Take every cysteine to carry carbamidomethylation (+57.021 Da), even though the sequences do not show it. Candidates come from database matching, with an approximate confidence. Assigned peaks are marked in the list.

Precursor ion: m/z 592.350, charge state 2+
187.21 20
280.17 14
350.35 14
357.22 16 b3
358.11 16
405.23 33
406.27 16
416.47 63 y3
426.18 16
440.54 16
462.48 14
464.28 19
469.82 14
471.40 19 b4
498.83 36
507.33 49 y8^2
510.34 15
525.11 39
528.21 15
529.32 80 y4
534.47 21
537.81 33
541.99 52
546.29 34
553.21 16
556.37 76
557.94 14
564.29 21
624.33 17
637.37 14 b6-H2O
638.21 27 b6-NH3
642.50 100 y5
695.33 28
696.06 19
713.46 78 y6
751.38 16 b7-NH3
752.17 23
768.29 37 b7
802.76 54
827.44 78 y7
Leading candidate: IGWNALLQLR 99%
Modified residues: none; Elemental formula: C55H90N16O13; Matched intensity: 45%; Observed mass: 1182.685 Da; Order not shown by the fragments: I1-G2, Q8-R10

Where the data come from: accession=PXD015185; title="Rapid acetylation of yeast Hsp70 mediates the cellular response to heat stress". Biological source: Saccharomyces cerevisiae. Digestion enzyme: trypsin. Fragment m/z values are accurate only to about 0.5.